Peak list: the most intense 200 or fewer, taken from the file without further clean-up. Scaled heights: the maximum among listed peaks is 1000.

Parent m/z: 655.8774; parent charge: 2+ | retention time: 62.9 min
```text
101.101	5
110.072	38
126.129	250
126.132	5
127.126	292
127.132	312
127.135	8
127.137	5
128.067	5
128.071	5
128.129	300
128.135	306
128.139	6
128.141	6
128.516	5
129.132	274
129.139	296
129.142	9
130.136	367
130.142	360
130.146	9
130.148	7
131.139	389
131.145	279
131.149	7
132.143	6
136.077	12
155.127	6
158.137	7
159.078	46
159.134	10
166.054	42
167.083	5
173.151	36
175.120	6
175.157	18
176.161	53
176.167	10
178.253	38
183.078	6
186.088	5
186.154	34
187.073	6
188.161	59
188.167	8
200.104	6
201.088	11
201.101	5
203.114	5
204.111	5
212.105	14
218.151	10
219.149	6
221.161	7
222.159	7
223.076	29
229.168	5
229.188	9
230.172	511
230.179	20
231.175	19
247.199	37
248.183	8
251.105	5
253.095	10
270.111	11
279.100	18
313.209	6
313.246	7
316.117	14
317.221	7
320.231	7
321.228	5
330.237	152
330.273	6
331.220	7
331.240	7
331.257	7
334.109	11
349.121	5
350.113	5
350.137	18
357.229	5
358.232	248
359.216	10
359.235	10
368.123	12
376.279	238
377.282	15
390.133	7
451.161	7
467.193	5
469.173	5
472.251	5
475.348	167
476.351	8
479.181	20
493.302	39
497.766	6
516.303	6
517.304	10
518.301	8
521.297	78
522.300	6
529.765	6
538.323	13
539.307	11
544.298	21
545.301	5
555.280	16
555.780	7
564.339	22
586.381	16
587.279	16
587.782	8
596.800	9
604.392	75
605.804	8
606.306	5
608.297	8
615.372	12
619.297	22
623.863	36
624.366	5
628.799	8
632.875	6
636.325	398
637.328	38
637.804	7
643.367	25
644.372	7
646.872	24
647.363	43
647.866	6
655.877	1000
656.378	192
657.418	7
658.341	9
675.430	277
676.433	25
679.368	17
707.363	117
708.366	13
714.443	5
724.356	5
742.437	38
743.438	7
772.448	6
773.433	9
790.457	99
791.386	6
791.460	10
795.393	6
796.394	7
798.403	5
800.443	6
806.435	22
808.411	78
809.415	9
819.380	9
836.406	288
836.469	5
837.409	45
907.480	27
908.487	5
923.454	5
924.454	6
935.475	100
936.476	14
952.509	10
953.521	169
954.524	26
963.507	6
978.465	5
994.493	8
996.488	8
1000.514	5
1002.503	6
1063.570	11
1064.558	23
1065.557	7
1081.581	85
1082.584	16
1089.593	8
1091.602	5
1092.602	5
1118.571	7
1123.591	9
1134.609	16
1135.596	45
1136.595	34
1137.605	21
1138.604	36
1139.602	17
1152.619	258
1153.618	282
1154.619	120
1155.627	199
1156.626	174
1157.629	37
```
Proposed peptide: (+229.16)-QYDAEVK(+229.16), 0.99
PTMs: a TMT 6/10/11-plex tag on the N-terminus and a TMT 6/10/11-plex tag on K7 | Formula: C53[13C]8H97N11[15N]2O18 | Mass error: +9.1 ppm | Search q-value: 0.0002 | Neutral mass: 1309.740 Da | Stretches of unproven order: none
Annotated peaks: prec^2 655.877; cleaved tag 230.172; b3 636.325; reporter ion 131.139; reporter ion 130.136; reporter ion 130.142; reporter ion 127.132; reporter ion 128.135; reporter ion 128.129; reporter ion 129.139; reporter ion 127.126; b5 836.406; reporter ion 131.145; y4 675.430; reporter ion 129.132; reporter ion 126.129; b1 358.232; y1 376.279; prec^2 isotope 656.378; y6 953.521; y2 475.348; a1 330.237; b4 707.363; b6 935.475; y5 790.457; a5 808.411; b2 521.297; y3 604.392; int(DA-CO) 159.078; b5 isotope 837.409; prec-NH3^2 647.363; a2 493.302; b3 isotope 637.328; a6 907.480; y6 isotope 954.524; y4 isotope 676.433; prec-H2O^2 646.872; b3-NH3 619.297; int(YDAE) 479.181; cleaved tag isotope 231.175; int(YDA) 350.137; int(YD) 279.100; a4 679.368; y3-H2O 586.381; y1 isotope 377.282; int(DAE) 316.117; b6 isotope 936.476; b4 isotope 708.366; Imm-Y 136.077; int(AE) 201.088; b1 isotope 359.235; y5 isotope 791.460; reporter ion 129.142; y5-NH3 773.433; a5 isotope 809.415; reporter ion 130.146; b5-NH3 819.380; y2 isotope 476.351; reporter ion 127.135; reporter ion 130.148; y4-H2O 657.418; a1 isotope 331.240; reporter ion 131.149; b2 isotope 522.300; reporter ion 128.139; reporter ion isotope 132.143; reporter ion 128.141; int(AE-H2O) 183.078; prec-NH3^2 isotope 647.866; y5-H2O 772.448; int(DA) 187.073; a6 isotope 908.487; int(YD-CO) 251.105; reporter ion 126.132; reporter ion 127.137

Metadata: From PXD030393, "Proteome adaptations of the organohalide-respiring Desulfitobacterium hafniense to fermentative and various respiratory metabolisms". The sample material stems from Desulfitobacterium hafniense DCB-2. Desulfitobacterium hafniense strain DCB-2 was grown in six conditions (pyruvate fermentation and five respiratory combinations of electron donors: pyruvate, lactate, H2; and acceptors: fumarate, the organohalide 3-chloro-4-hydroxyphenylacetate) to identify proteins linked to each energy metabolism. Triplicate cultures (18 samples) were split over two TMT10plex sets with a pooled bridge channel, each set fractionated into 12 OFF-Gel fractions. Sample conditions: strain: DCB-2; material: cells; extract: OFF-Gel peptide fraction; fraction: 01. The proteins had been digested by trypsin. Spectra were recorded on Orbitrap Fusion Lumos using HCD fragmentation.